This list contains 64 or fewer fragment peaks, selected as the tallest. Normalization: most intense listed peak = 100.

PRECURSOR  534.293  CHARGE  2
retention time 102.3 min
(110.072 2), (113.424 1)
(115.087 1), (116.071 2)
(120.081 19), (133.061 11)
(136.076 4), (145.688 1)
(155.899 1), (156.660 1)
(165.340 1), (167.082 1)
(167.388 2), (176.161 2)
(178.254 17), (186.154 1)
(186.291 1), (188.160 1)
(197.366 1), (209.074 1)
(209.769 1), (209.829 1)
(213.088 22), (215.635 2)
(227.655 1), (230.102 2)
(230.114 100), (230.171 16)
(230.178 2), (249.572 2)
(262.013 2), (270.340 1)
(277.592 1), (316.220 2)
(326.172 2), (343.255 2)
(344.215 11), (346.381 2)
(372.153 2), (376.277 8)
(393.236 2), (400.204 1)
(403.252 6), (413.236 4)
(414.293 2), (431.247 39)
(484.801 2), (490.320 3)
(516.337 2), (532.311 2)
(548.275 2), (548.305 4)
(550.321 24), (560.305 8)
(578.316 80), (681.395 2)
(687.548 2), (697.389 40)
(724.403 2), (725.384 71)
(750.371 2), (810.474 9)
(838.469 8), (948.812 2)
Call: (+229.16)-NSFFLPN
Reliability: almost certain, 98%
PTMs: a TMT 6/10/11-plex tag on the N-terminus | Calculated mass: 1066.5650 Da | Explained intensity: 82% | Bond coverage: 6 of 6 | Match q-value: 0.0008 | Source protein: S-layer domain protein (Dhaf_0491, B8FU09) | Location: 347-353 | Precursor neutral mass: 1066.571 Da | Residues whose order the peaks leave open: none
Ions assigned:
(110.072 2) "n/a", (113.424 1) "n/a"
(115.087 1) "n/a", (116.071 2) "n/a"
(120.081 19) "imm F", (133.061 11) "y1"
(136.076 4) "n/a", (145.688 1) "n/a"
(155.899 1) "n/a", (156.660 1) "n/a"
(165.340 1) "n/a", (167.082 1) "n/a"
(167.388 2) "n/a", (176.161 2) "n/a"
(178.254 17) "n/a", (186.154 1) "n/a"
(186.291 1) "n/a", (188.160 1) "n/a"
(197.366 1) "n/a", (209.074 1) "n/a"
(209.769 1) "n/a", (209.829 1) "n/a"
(213.088 22) "y2-NH3", (215.635 2) "n/a"
(227.655 1) "n/a", (230.102 2) "n/a"
(230.114 100) "y2", (230.171 16) "intact tag"
(230.178 2) "n/a", (249.572 2) "n/a"
(262.013 2) "n/a", (270.340 1) "n/a"
(277.592 1) "n/a", (316.220 2) "a1"
(326.172 2) "y3-NH3", (343.255 2) "n/a"
(344.215 11) "b1", (346.381 2) "n/a"
(372.153 2) "n/a", (376.277 8) "n/a"
(393.236 2) "n/a", (400.204 1) "n/a"
(403.252 6) "a2", (413.236 4) "b2-H2O"
(414.293 2) "n/a", (431.247 39) "b2"
(484.801 2) "n/a", (490.320 3) "n/a"
(516.337 2) "n/a", (532.311 2) "n/a"
(548.275 2) "n/a", (548.305 4) "n/a"
(550.321 24) "a3", (560.305 8) "b3-H2O"
(578.316 80) "b3", (681.395 2) "n/a"
(687.548 2) "n/a", (697.389 40) "a4"
(724.403 2) "n/a", (725.384 71) "b4"
(750.371 2) "n/a", (810.474 9) "a5"
(838.469 8) "b5", (948.812 2) "n/a"

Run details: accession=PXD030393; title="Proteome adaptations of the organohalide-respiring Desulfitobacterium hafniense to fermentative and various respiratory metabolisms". The sample was prepared from Desulfitobacterium hafniense DCB-2. Sample conditions: strain: DCB-2; material: cells; extract: OFF-Gel peptide fraction; fraction: 03. Proteolysis was carried out with trypsin. Fragmentation: HCD; instrument: Orbitrap Fusion Lumos.